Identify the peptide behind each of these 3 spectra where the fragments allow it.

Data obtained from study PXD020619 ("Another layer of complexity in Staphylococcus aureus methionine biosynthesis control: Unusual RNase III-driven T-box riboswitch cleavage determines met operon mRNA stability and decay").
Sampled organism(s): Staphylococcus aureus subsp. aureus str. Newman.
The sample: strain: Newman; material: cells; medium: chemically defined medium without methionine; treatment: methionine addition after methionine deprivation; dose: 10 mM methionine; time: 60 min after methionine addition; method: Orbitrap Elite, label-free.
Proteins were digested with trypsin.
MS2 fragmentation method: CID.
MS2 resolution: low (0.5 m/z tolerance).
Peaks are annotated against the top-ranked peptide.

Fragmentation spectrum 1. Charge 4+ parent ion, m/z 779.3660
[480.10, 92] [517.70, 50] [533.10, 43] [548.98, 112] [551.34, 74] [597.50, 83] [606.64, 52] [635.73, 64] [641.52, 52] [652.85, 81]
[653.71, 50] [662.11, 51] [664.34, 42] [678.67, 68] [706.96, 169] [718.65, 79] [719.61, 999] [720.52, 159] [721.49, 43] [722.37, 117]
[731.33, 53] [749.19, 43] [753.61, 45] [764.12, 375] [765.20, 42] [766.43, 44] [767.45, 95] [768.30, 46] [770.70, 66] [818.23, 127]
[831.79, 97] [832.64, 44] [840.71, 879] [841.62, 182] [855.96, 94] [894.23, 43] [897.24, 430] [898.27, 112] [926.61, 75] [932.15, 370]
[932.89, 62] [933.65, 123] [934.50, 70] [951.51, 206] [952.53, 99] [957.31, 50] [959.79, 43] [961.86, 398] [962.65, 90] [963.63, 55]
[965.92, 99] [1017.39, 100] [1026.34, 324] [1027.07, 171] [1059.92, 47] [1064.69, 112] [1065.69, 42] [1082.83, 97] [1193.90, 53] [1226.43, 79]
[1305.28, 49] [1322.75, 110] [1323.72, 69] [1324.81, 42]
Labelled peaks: 548.98 y9++, 551.34 b4+, 597.50 b10++ or y10-H2O++, 664.34 b5+, 719.61 y12++, 722.37 y18+++, 840.71 y14++, 897.24 y15++, 932.15 y24+++, 933.65 b8-H2O+, 951.51 b8+, 961.86 y16++, 965.92 y25+++, 1026.34 y17++, 1064.69 b9+, 1065.69 b9+ 13C, 1082.83 y18++, 1226.43 y21++, 1322.75 b11+
ID: (cam)-YTNDLGTEIEEIEIPEDHLDRAEEAR, probability 70%; alternatively YTND(cam)LGTEIEEIEIPEDHLDRAEEAR, probability 5%

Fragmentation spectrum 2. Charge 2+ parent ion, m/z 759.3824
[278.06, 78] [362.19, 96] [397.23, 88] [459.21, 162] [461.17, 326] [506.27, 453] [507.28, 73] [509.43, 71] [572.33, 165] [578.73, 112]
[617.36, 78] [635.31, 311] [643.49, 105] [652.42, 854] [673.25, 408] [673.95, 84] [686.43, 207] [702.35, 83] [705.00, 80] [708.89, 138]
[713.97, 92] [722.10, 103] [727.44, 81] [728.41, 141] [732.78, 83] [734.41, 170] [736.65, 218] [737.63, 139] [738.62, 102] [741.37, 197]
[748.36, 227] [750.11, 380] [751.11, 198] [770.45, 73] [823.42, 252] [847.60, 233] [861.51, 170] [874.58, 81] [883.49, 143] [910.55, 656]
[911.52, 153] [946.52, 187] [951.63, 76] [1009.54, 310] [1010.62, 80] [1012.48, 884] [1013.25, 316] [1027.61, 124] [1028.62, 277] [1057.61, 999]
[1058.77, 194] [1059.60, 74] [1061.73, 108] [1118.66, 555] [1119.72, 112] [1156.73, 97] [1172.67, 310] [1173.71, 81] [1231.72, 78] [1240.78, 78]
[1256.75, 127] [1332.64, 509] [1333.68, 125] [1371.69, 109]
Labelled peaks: 278.06 y2+, 461.17 b3+, 506.27 y4+, 507.28 y4+ 13C, 617.36 y5-H2O+, 635.31 y5+, 686.43 b11++, 748.36 y6+, 750.11 precursor-H2O++, 770.45 b6+, 861.51 y7+, 883.49 b7+, 1012.48 b8+, 1057.61 y9+, 1058.77 y9+ 13C, 1172.67 y10+, 1173.71 y10+ 13C, 1240.78 b10+, 1332.64 y11+, 1333.68 y11+ 13C, 1371.69 b11+
ID: (cam)-KC(cam)DPVILEPMMK, probability 60%; alternatively K(cam)C(cam)DPVILEPMMK, probability 30%

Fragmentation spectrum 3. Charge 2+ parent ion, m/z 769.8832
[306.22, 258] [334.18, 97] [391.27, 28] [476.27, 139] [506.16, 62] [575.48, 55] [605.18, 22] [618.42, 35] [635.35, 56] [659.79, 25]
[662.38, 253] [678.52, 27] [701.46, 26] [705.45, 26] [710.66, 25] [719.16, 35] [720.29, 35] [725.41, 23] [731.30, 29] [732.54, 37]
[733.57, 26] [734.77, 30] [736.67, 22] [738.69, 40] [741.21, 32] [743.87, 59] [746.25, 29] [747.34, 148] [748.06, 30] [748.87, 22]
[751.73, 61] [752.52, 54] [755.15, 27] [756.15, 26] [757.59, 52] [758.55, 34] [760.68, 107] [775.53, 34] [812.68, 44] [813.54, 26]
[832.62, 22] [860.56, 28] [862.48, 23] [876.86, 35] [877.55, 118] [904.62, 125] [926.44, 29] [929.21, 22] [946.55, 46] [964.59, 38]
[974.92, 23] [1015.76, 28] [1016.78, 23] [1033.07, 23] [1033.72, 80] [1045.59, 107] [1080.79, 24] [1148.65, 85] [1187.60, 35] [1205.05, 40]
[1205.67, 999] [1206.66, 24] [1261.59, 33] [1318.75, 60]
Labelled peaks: 306.22 a2+, 334.18 b2+, 391.27 b3+, 476.27 y4+, 506.16 b4+, 575.48 y5+, 635.35 b5+, 662.38 y6+, 747.34 b6-NH3+, 757.59 y7-H2O+, 760.68 precursor-H2O++, 775.53 y7+, 877.55 b7+, 904.62 y8+, 946.55 b8-H2O+, 964.59 b8+, 1033.72 y9+, 1045.59 b9-H2O+, 1148.65 y10+, 1187.60 y11-H2O+, 1205.67 y11+, 1206.66 y11+ 13C, 1261.59 b11-H2O+, 1318.75 y12+
ID: (cam)-YLGDEEISVSELK, probability 75%